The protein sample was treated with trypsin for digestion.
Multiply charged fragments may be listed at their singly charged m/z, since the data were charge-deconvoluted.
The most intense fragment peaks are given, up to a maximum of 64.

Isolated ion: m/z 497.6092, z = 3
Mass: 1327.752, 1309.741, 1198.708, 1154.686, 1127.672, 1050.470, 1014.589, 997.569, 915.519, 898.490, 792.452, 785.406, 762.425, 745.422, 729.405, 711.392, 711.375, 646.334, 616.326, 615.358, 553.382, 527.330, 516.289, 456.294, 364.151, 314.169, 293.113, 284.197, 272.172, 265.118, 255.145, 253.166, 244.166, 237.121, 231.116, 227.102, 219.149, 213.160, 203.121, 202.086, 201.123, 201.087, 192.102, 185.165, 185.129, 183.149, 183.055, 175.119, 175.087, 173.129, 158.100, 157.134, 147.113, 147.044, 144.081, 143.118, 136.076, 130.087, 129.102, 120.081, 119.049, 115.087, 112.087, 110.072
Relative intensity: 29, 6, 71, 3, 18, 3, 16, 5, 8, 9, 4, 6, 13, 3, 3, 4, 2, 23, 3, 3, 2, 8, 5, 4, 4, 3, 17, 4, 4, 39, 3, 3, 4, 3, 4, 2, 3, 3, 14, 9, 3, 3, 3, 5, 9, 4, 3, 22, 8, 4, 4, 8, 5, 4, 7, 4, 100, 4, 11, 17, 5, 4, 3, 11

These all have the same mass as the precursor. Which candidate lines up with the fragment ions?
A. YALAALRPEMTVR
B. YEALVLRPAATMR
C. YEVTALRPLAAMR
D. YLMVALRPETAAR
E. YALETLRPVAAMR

Candidate B: YEALVLRPAATMR. b and y ion matches: 2 for A, 9 for B, 4 for C, 2 for D and 3 for E.

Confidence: confident
Ion assignments:
112.087 imm(R-NH3)
136.076 imm(Y)
157.134 int AL-CO
175.119 y1
185.129 int AL
185.165 int LV-CO
201.087 int EA
213.160 int LV
231.116 y4-NH3++
265.118 a2
284.197 int ALV
293.113 b2
314.169 int EAL
364.151 b3
646.334 y6
785.406 y7-NH3
898.490 y8-NH3
915.519 y8
997.569 y9-NH3
1014.589 y9
1127.672 y10
1198.708 y11
1309.741 y12-H2O
1327.752 y12